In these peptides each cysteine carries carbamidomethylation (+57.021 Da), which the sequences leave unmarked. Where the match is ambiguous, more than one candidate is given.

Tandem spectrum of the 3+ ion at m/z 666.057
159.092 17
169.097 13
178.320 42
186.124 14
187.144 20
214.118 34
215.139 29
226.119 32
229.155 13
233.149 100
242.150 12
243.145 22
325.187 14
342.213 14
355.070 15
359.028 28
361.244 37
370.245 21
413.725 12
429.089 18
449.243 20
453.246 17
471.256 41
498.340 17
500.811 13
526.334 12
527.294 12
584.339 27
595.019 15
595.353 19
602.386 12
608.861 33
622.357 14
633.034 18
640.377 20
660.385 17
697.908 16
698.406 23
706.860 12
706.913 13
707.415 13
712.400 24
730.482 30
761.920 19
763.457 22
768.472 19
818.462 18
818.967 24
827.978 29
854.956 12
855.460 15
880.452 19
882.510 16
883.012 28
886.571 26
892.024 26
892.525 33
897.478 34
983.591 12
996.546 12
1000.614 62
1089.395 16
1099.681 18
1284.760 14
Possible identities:
  VNKEIQNAVNGVKQIKTL: 99%
Monoisotopic mass: 1995.1477 Da
Matched intensity: 75%
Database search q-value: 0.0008
Taxon: Homo sapiens
Residues the ladder does not order: G11-V12, T17-L18
Identified fragments: 186.124 is a2+, 214.118 is b2+, 215.139 is y2-H2O+, 229.155 is y4-NH3++, 233.149 is y2+, 242.150 is int. IQ, 243.145 is int. NK, 325.187 is b3-NH3+, 342.213 is b3+, 361.244 is y3+, 370.245 is int. KQI, 413.725 is b7++, 449.243 is b8++, 453.246 is b4-H2O+, 471.256 is b4+, 498.340 is int. KQIK, 500.811 is y9++, 584.339 is b5+, 595.019 is y16+++, 595.353 is y16+++ iso1, 602.386 is y5+, 633.034 is y17+++, 660.385 is precursor-NH3+++, 697.908 is y13-H2O++, 698.406 is y13-NH3++, 706.913 is y13++, 707.415 is y13++ iso1, 712.400 is b6+, 730.482 is y6+, 761.920 is b14++, 763.457 is y14++, 818.462 is b15++, 818.967 is y15-H2O++, 827.978 is y15++, 880.452 is b8-NH3+, 882.510 is b16++, 883.012 is y16-H2O++, 886.571 is y8+, 892.024 is y16++, 892.525 is y16++ iso1, 897.478 is b8+, 983.591 is y9-NH3+, 996.546 is b9+, 1000.614 is y9+, 1099.681 is y10+, 1284.760 is y12+

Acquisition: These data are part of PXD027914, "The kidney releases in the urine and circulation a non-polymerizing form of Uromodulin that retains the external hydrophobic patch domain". Species of origin: Homo sapiens. Sample details: method: Orbitrap Fusion Lumos, chymotrypsin digest, EThcD. The digest was prepared with chymotrypsin. Fragmentation type: HCD.